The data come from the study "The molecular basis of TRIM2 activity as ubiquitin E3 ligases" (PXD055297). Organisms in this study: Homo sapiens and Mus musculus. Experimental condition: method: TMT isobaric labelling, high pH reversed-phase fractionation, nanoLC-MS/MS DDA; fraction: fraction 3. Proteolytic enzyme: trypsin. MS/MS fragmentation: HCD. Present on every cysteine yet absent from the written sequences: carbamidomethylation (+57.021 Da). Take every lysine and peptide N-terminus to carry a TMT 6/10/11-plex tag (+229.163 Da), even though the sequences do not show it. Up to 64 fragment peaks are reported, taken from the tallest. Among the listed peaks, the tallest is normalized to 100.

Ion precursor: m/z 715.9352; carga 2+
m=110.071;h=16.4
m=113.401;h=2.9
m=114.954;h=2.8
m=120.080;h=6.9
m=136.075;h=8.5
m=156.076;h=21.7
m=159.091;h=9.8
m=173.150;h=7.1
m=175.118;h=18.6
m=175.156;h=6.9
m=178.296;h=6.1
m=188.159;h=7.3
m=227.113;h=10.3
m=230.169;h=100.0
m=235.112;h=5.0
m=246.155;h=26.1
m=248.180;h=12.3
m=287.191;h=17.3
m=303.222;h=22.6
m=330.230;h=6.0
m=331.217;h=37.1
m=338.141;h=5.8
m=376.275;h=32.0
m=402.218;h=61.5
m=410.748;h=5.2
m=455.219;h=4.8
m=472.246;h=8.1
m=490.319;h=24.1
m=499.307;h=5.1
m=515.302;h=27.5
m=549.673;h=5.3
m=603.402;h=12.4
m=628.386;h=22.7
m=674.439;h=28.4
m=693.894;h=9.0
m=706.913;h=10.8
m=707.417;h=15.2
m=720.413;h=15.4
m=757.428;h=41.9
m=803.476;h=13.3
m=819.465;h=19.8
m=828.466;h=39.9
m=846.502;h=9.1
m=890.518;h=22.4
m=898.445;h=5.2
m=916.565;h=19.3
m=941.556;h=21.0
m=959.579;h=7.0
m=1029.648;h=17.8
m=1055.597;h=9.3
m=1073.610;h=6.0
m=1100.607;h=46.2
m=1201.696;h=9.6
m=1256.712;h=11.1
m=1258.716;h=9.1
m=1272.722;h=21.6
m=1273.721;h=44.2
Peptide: GDILEALNK
Estimated probability: 0.99
Chemical formula: C58[13C]8H113N13[15N]2O19 | Monoisotopic mass: 1429.8546 Da | Mass error: +0.9 ppm | Cleavages seen: 8 of 8 | Precursor neutral mass: 1429.856 Da | Stretches of unproven order: none
Assigned peaks: {"y1": 376.275, "y2": 490.319, "y3": 603.402, "y4": 674.439, "y5": 803.476, "y6": 916.565, "y7": 1029.648, "b1": 287.191, "b2": 402.218, "b3": 515.302, "b4": 628.386, "b5": 757.428, "b6": 828.466, "b7": 941.556, "b8": 1055.597, "precursor-NH3++": 707.417, "whole tag": 230.169}